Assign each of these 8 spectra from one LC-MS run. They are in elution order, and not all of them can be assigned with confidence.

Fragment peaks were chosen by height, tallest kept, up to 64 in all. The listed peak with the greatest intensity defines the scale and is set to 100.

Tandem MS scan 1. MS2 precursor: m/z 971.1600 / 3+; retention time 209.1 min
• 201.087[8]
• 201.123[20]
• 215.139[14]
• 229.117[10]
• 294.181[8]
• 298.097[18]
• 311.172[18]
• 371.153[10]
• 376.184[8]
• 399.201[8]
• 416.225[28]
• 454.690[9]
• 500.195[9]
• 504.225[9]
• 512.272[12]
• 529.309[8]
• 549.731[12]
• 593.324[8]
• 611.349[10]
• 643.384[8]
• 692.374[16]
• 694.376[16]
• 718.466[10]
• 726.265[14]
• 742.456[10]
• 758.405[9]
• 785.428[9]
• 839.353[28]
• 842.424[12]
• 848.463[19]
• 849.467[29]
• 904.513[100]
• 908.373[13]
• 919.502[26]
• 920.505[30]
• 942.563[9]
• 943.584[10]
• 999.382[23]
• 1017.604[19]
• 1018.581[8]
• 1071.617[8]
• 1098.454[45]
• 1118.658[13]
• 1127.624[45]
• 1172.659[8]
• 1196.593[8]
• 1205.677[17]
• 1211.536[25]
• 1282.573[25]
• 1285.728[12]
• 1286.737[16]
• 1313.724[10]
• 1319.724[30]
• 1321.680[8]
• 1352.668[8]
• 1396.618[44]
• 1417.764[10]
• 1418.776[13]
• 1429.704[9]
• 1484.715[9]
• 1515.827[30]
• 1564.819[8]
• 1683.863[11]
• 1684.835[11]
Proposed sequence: HC(+57.02)PEAMIC(+57.02)VIANPVNSTIPITAEVFK [99%]
Modified residues: carbamidomethylation on C2 and carbamidomethylation on C8 | Calculated mass: 2910.4442 Da | Mass error: +4.8 ppm | Explained intensity: 54% | Observed mass: 2910.458 Da
Explained peaks: 201.087: EA internal; 201.123: EV-CO internal; 215.139: TI internal; 229.117: EV internal; 294.181: y2; 298.097: b2; 311.172: NPV internal; 376.184: EVF internal; 500.195: b8++; 512.272: PITAE internal; 549.731: b9++; 593.324: y5; 694.376: y6; 726.265: b6; 839.353: b7; 904.513: y8; 999.382: b8; 1017.604: y9; 1098.454: b9; 1205.677: y11; 1211.536: b10; 1282.573: b11; 1319.724: y12; 1396.618: b12; 1418.776: y13; 1515.827: y14

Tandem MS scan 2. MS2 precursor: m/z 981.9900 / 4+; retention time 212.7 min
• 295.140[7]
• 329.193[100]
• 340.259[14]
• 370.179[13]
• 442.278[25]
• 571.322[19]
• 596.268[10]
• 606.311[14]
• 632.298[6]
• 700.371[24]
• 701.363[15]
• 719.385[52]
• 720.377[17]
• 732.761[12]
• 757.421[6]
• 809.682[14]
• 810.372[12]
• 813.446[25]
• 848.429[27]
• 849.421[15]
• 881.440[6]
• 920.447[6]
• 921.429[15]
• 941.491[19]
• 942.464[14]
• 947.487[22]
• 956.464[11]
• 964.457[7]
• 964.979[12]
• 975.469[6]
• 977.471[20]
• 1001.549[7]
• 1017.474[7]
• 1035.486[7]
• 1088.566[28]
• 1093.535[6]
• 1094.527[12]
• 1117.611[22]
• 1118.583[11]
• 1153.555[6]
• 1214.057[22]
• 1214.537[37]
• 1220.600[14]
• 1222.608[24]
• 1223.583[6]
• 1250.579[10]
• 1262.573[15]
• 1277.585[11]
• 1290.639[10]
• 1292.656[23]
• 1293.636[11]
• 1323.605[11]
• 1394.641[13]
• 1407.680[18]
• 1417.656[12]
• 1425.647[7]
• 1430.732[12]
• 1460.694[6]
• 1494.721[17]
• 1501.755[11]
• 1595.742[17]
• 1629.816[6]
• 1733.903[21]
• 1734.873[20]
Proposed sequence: ILIATGGMPSTPHESQ(+0.98)IPGASLGITSDGFFQLEELPGR [50%]; else ILIATGGMPSTPHESQIPGASLGITSDGFFQLEELPGR at M+1 [35%]
Observed mass: 3923.931 Da
Explained peaks (first sequence): 329.193: y3; 340.259: b3; 442.278: y4; 571.322: y5; 700.371: y6; 757.421: b8; 813.446: y7; 941.491: y8; 1088.566: y9; 1292.656: y11; 1407.680: y12; 1494.721: y13; 1595.742: y14; 1734.873: b17

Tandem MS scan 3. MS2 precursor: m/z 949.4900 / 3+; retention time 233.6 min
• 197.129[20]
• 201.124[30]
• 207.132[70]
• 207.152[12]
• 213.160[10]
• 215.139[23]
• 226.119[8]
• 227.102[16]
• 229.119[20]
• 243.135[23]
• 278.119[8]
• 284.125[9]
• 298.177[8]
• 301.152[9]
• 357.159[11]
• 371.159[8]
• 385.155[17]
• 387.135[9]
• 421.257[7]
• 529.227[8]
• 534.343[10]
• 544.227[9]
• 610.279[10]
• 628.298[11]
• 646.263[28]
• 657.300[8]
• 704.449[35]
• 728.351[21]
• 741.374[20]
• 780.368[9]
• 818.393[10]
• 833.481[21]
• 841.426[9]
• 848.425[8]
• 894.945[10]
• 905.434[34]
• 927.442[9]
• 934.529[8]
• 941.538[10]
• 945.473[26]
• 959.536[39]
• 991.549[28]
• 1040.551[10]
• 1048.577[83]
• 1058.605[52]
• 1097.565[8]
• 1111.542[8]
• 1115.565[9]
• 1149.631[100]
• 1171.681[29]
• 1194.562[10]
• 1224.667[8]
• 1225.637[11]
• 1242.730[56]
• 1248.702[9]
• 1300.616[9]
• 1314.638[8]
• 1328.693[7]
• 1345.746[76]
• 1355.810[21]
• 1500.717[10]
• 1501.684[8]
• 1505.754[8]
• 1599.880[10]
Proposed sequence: SAGPTDVLGFLGPEC(+57.02)PVTGGTEGLLFVR [99%]
Modified residues: carbamidomethylation on C15 | Calculated mass: 2845.4320 Da | Mass error: +5.7 ppm | Explained intensity: 52% | Observed mass: 2845.448 Da
Explained peaks: 197.129: PV internal; 201.124: VT internal; 213.160: VL internal; 226.119: AGP internal; 227.102: PE internal; 284.125: GPE internal; 298.177: PVT internal; 357.159: C(+57.02)PV internal; 371.159: GPTD internal; 387.135: PEC(+57.02) internal; 421.257: y3; 529.227: b6; 534.343: y4; 610.279: b7-H2O; 628.298: b7; 704.449: y6; 741.374: b8; 833.481: y7; 894.945: y17++; 927.442: b10-H2O; 934.529: y8; 945.473: b10; 991.549: y9; 1040.551: b11-H2O; 1048.577: y10; 1097.565: b12-H2O; 1115.565: b12; 1149.631: y11; 1248.702: y12; 1345.746: y13; 1501.684: b15; 1505.754: y14

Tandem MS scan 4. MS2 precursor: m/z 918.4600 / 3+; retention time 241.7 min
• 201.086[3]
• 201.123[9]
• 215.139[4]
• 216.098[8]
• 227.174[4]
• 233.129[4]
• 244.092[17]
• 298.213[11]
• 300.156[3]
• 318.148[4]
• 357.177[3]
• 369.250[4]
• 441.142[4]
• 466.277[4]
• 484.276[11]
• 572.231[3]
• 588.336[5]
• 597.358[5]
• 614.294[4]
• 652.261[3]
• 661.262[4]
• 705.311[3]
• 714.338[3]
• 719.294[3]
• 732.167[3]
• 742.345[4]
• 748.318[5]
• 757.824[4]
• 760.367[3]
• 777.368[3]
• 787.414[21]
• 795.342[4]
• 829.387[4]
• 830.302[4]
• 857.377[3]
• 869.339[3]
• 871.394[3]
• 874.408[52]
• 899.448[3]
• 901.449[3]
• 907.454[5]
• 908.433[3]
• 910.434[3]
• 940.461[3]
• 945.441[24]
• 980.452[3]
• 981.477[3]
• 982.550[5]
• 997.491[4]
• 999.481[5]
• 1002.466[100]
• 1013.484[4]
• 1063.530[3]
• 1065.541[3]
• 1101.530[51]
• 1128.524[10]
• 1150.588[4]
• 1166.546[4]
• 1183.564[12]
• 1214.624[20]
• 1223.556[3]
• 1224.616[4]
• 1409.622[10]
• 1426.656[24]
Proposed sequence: IALADLNNDGWQDLLVGAPYYFER [99%]
Modified residues: none | Calculated mass: 2752.3497 Da | Mass error: +3.1 ppm | Explained intensity: 70% | Observed mass: 2752.358 Da
Explained peaks: 216.098: QD-CO internal; 227.174: LL internal; 244.092: QD internal; 298.213: b3; 300.156: LAD internal; 357.177: QDL internal; 369.250: b4; 484.276: b5; 597.358: b6; 614.294: y4; 777.368: y5; 857.377: y6-NH3; 874.408: y6; 907.454: y15++; 940.461: b9; 945.441: y7; 980.452: b10-NH3; 997.491: b10; 1002.466: y8; 1013.484: y17-NH3++; 1101.530: y9; 1166.546: b11-NH3; 1183.564: b11; 1214.624: y10; 1409.622: b13-NH3; 1426.656: b13

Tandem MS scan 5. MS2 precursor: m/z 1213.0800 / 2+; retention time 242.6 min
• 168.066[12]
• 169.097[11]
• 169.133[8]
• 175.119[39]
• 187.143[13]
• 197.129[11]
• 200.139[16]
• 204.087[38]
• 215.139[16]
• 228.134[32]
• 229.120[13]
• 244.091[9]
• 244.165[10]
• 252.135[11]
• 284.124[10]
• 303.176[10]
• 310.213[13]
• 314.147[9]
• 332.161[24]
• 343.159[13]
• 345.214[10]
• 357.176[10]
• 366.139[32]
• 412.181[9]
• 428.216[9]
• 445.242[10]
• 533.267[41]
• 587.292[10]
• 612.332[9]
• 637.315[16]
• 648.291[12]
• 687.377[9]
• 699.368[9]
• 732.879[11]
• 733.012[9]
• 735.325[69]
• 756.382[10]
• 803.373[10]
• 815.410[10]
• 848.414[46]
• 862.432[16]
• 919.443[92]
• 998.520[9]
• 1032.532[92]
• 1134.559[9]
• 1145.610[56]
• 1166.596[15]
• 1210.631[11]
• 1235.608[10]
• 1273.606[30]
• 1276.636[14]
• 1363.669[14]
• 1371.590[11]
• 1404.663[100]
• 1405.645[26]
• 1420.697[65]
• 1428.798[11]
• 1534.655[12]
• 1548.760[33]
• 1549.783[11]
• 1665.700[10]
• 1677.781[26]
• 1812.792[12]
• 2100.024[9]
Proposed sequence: (+43.01)-M(+15.99)PSFLLEQGSMILALSDTEQR [90%]
Modified residues: carbamylation on the N-terminus and oxidation on M1 | Calculated mass: 2424.1665 Da | Mass error: -8.7 ppm | Explained intensity: 48% | Observed mass: 2424.145 Da
Explained peaks: 175.119: y1; 303.176: y2; 314.147: PSF-H2O internal; 332.161: PSF internal; 445.242: PSFL internal; 533.267: y4; 648.291: y5; 735.325: y6; 848.414: y7; 919.443: y8; 1032.532: y9; 1145.610: y10; 1276.636: y11; 1363.669: y12; 1420.697: y13; 1548.760: y14; 1677.781: y15

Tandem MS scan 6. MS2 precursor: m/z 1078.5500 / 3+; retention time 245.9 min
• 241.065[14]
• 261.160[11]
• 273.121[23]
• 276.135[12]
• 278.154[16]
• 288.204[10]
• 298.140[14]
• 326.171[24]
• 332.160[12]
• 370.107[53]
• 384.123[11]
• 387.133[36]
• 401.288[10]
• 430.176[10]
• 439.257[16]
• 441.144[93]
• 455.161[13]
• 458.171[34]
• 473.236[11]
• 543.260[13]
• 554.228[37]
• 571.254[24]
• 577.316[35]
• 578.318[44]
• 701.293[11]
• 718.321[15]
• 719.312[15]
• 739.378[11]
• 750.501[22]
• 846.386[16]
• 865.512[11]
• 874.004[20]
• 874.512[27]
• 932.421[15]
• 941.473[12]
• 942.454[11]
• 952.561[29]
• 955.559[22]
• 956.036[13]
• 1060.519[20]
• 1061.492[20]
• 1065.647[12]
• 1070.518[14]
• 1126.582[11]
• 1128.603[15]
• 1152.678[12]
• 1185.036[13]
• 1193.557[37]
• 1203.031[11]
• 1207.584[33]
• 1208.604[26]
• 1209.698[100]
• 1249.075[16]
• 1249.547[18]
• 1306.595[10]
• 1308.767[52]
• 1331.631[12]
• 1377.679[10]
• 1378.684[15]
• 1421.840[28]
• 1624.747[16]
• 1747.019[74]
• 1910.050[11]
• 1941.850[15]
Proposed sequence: SLSGQMDVDENFYPDLLVGSLSDHIVLLR at M+1 [85%]
Modified residues: none | Calculated mass: 3231.6122 Da | Explained intensity: 37% | Observed mass: 3232.628 Da (M+1 peak)
Explained peaks: 273.121: SGQ internal; 288.204: y2; 326.171: PDL internal; 401.288: y3; 439.257: PDLL internal; 473.236: b5; 554.228: ENFY internal; 701.293: b7-H2O; 719.312: b7; 750.501: y6; 874.004: y16++; 874.512: y16++ M+1; 952.561: y8; 1065.647: y9; 1152.678: y10; 1209.698: y11; 1308.767: y12; 1421.840: y13; 1747.019: y16

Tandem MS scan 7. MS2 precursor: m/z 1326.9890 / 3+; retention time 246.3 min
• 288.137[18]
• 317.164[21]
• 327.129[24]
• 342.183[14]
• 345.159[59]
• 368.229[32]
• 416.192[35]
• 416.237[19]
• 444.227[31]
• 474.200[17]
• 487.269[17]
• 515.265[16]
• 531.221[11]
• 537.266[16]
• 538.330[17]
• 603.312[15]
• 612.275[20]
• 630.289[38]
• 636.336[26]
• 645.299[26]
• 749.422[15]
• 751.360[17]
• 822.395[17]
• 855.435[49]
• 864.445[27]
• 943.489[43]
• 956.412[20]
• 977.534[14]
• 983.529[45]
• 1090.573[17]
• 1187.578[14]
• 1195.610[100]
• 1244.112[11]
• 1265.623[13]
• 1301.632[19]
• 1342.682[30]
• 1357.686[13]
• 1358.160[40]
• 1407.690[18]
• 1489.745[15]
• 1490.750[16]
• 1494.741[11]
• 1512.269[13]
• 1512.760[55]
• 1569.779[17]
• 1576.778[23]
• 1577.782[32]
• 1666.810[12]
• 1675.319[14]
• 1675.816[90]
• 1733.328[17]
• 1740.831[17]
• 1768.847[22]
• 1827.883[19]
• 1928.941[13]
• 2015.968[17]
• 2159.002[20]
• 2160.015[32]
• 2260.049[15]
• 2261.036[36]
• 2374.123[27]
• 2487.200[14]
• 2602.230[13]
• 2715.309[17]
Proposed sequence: GVGMVADPDNPLVLDILTGSSTSYSFFPDKPITQYPH [90%]
Modified residues: none | Calculated mass: 3977.9397 Da | Mass error: +1.4 ppm | Explained intensity: 54% | Observed mass: 3977.945 Da
Explained peaks: 288.137: VGM internal; 317.164: a4; 327.129: PDN internal; 345.159: b4; 416.192: y3; 444.227: b5; 487.269: a6; 515.265: b6; 537.266: PDNPL internal; 603.312: PITQY internal; 612.275: b7-H2O; 630.289: b7; 636.336: PDNPLV internal; 645.299: y5; 855.435: y7; 956.412: b10; 983.529: y8; 1195.610: y10; 1265.623: b13; 1342.682: y11; 1489.745: y12; 1490.750: y12 M+1; 1512.269: y27++; 1576.778: y13; 1577.782: y13 M+1; 1666.810: y30-NH3++; 1675.319: y30++; 2159.002: y19; 2160.015: y19 M+1; 2260.049: y20; 2261.036: y20 M+1

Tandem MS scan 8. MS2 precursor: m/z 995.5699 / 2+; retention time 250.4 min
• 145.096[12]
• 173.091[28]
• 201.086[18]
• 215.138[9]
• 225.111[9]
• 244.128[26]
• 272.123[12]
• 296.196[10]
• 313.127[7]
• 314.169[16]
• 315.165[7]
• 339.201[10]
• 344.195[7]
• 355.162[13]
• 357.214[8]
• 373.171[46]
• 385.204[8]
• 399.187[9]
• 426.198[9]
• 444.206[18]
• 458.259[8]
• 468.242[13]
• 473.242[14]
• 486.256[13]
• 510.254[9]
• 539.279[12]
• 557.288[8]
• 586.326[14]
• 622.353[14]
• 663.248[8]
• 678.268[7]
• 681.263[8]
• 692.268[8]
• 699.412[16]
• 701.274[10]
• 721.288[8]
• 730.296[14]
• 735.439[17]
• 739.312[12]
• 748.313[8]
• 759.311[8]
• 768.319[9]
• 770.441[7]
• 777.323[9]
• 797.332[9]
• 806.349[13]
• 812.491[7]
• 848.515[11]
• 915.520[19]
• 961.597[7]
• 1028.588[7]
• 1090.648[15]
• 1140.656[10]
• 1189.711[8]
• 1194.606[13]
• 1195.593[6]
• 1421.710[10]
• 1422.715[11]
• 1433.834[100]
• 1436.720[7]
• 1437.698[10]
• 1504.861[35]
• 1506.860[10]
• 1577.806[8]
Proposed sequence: TAAEIAPFVEILLTNLFK [99%]
Modified residues: none | Calculated mass: 1989.1187 Da | Mass error: +3.3 ppm | Explained intensity: 54% | Observed mass: 1989.125 Da
Explained peaks: 145.096: a2; 173.091: b2; 201.086: AE internal; 215.138: LT internal; 244.128: b3; 272.123: AAE internal; 314.169: AEI internal; 344.195: PFV internal; 355.162: b4-H2O; 373.171: b4; 385.204: AAEI internal; 458.259: a5; 468.242: b5-H2O; 486.256: b5; 539.279: b6-H2O; 557.288: b6; 622.353: y5; 735.439: y6; 848.515: y7; 961.597: y8; 1090.648: y9; 1189.711: y10; 1433.834: y12; 1504.861: y13

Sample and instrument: Sample origin: Homo sapiens. Conditions of this sample: strain: OVISE; material: cultured cells; genotype: ARID1A mutant with tet-inducible wild-type ARID1A; treatment: doxycycline (ARID1A induction); dose: 1 µg/ml; time: 96 h; medium: RPMI 1640 with 10% fetal calf serum. Fragmentation method: HCD.